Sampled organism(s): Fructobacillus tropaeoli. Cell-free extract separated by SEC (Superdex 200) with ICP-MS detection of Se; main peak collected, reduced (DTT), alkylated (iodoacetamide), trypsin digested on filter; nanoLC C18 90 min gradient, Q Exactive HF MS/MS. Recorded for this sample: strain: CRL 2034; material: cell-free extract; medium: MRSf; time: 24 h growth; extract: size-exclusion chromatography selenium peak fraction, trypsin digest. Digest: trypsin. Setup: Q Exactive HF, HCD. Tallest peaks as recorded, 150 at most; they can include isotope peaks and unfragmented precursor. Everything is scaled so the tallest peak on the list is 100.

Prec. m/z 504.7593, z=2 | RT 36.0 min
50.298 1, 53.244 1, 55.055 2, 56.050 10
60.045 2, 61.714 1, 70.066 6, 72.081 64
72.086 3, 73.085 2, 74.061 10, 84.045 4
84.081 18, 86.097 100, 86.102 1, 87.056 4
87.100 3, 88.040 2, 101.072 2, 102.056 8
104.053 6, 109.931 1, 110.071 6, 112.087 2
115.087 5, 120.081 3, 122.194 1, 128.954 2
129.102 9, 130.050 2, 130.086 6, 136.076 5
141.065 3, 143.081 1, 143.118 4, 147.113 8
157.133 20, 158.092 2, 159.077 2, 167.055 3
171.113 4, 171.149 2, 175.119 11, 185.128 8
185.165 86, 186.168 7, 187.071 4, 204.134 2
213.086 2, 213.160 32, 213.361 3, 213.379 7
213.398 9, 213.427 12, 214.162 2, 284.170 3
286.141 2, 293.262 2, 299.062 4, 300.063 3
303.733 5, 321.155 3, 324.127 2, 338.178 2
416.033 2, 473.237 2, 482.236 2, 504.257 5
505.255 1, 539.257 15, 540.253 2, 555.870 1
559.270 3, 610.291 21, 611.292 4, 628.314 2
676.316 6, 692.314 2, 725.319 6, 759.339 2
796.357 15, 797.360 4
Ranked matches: {"LVADAGGSYR": 0.99}
PTMs: none
Formula: C43H69N13O15
Calculated mass: 1007.5036 Da
Share of listed intensity explained: 63%
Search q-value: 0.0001
Measured neutral mass: 1007.504 Da
Annotated peaks: y1 175.119 | y2 338.178 | y4 482.236 | y5 539.257 | y6 610.291 | y7 725.319 | y8 796.357 | b2 213.160 | y1-17 158.092 | y2-17 321.155 | a2 185.165 | int(VA-28) 143.118 | int(AD-28) 159.077 | int(VA) 171.113 | int(AD) 187.071 | int(VAD) 286.141 | immonium S 60.045 | immonium V 72.081 | immonium L/I 86.097 | immonium D 88.040 | immonium R-17 112.087 | immonium Y 136.076 | immonium V+i 73.085 | immonium L/I+i 87.100 | a2+i 186.168 | y6+i 611.292 | y8+i 797.360